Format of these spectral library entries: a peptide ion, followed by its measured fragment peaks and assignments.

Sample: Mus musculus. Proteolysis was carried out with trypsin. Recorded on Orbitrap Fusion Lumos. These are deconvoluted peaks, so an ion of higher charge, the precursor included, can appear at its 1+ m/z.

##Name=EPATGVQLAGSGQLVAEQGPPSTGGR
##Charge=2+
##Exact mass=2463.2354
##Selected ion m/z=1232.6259
m/z	Rel. Int. [%]	Annotation
157.723	3
159.248	3
164.844	4
175.119	4	y1
178.053	14
178.264	18
210.027	5
219.857	4
248.732	4
252.135	5	internal GPP
285.156	6	internal GVQ
285.352	4
289.163	7	y3
363.167	5
381.178	7	b4-H2O
390.208	6	y4
401.098	5
420.189	25
426.233	5	internal PATGV
438.200	13	b5-H2O
509.274	17
537.268	28	b6-H2O
554.295	9	internal PATGVQ
555.281	10	b6
665.325	10	b7-H2O
671.349	40	y7
728.369	40	y8
738.387	7
778.411	25	b8-H2O
796.424	6	b8
849.443	8	b9-H2O
856.426	28	y9
985.475	19	y10
1040.496	6
1056.511	65	y11
1155.577	24	y12
1268.660	22	y13
1291.673	6	b14-H2O
1404.679	13
1453.726	18	y15
1540.782	10	y16
1541.754	8
1597.797	100	y17
1647.859	23
1668.835	81	y18
1781.922	17	y19
1783.974	5
1850.020	6
1909.972	18	y20
1941.660	6
END
Match confidence: 99%

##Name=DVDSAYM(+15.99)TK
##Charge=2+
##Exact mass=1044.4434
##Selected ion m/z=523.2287
m/z	Rel. Int. [%]	Annotation
110.071	3
120.081	3
127.087	4
129.102	21	y1-H2O
136.076	5	immonium Y
142.086	5
147.113	6	y1
158.092	6
167.093	4
169.098	5
173.129	3
175.119	15
178.053	8
186.087	3
187.108	100	a2
197.129	4
199.107	3
201.123	3
203.066	3
207.113	3
210.026	4
215.103	15	b2
216.135	7
235.109	4
248.161	7	y2
256.094	4	internal DSA-H2O
262.122	3
262.153	4
271.178	8
272.126	3
274.104	3	internal DSA
311.111	3
313.153	3
330.132	5	b3
331.163	9
331.200	4	y3-CH4SO
337.188	3
351.679	3
395.199	7	y3
437.168	3	internal DSAY
462.235	4
475.284	3
494.264	8	y4-CH4SO
558.265	11	y4
565.301	6	y5-CH4SO
573.261	3
591.279	9
605.299	4
629.302	6	y5
652.338	9	y6-CH4SO
662.317	10
701.356	5
702.355	5
713.437	18
714.439	34
716.335	12	y6
749.354	5
767.365	33	y7-CH4SO
803.395	3
813.351	4	y7-H2O
828.459	4
829.466	15
831.364	31	y7
859.429	3
END
Match confidence: 99%

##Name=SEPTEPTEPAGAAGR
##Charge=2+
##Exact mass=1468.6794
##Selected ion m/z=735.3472
m/z	Rel. Int. [%]	Annotation
171.113	4	internal PT-CO
175.119	2	y1
178.053	3
181.097	11	internal PT-H2O
189.087	5	a2
199.108	7	internal PT
217.081	5	b2
231.097	1	internal TE
232.141	1	y2
254.148	1
257.160	1
258.145	2
260.040	1
275.171	3
282.146	2
300.161	2	y7(2+)
301.188	2
310.101	1
310.140	23	internal EPT-H2O
314.134	1	b3
315.467	1
328.113	2
328.151	14	internal EPT
346.124	2
390.198	2
431.239	2	y5
435.219	2
439.179	2
461.149	1
463.739	9	y10(2+)
501.230	1
508.203	2
516.801	5
519.242	2
522.267	1
526.215	2	b5-H2O
528.262	1	y11(2+)
544.224	2	b5
582.304	1	y7-NH3
599.327	27	y7
618.304	2	y13-H2O(2+)
637.284	2
655.294	2	internal PTEPTE
671.390	2
707.368	1
718.292	1
728.372	3	y8
829.422	5	y9
908.455	3	y10-H2O
926.470	100	y10
1037.497	3	y11-H2O
1055.513	13	y11
1156.551	7	y12
1166.537	2
1253.616	29	y13
1364.359	1
1422.740	1
END
Match confidence: 99%

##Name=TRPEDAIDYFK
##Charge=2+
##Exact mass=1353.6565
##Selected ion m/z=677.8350
m/z	Rel. Int. [%]	Annotation
120.080	28	immonium F
129.102	20	y1-H2O
130.065	5
130.086	12	y1-NH3
136.075	27	immonium Y
147.112	28	y1
156.076	7
159.091	11
160.043	4
173.128	5
175.119	8
178.053	16
186.087	4
199.180	5
210.026	5
219.148	6
220.927	6
227.102	12	internal PE
241.129	12	b2-NH3
251.104	4	internal DY-CO
260.197	7
272.173	4
274.103	6
279.098	5	internal DY
294.180	19	y2
449.716	7	b8(2+)
457.244	12	y3
484.256	7	b4
487.297	4
508.233	4
547.244	5
563.802	6
572.269	8	y4
585.315	6
599.276	13	b5
602.325	8
619.319	5
670.315	15	b6
695.872	4
715.403	6
720.361	9
756.386	4	y6
783.403	8	b7
792.397	5
806.394	4
819.436	17
829.448	11
867.390	4
871.425	5	y7
885.522	4
898.424	100	b8
900.446	5
942.529	9
943.545	6
1061.486	39	b9
1071.590	5
1081.550	6
1097.517	14	y9
1127.598	7
1156.560	4
1168.639	5
1169.624	5
1180.562	15	a10
1208.549	27	b10
END
Match confidence: 99%

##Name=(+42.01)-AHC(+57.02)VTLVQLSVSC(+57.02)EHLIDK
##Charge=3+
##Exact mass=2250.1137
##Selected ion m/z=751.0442
m/z	Rel. Int. [%]	Annotation
159.092	31
175.119	13
183.113	10	internal VT-H2O
185.165	19	internal LV-CO
201.123	24	internal VT
213.160	11	internal LV
228.134	18	internal VQ
242.150	30	internal QL
251.116	18	b2
258.145	12
262.147	27
276.135	25
277.118	27
294.146	41
311.172	12	internal QLS-H2O
327.167	51
329.183	23	internal QLS
345.178	24
401.214	30
411.144	16	b3
412.207	16	b7(2+)
430.268	14
438.203	10
440.250	21
455.224	22
458.260	12
501.241	19	y8(2+)
510.215	29	b4
514.169	9	internal SC(+57.02)EH
514.297	16
558.327	13
568.306	13
586.319	14
593.254	36	b5-H2O
607.327	20
611.264	27	b5
625.369	12	y5
627.257	12
642.357	25
706.337	84	b6-H2O
724.346	80	b6
755.439	51
774.385	12
775.383	14
813.359	14
823.414	87	b7
854.510	41
855.356	11
882.421	11	b15(2+)
887.461	13
914.455	32	y7
926.435	18
927.497	10
951.473	55	b8
985.550	59
1001.474	100	y8
1100.544	55	y9
1116.584	20
1133.582	15	b10-H2O
1187.568	60	y10
1213.640	57
1282.635	13	y11-H2O
1300.648	42	y11
1428.700	15	y12
END
Match confidence: 99%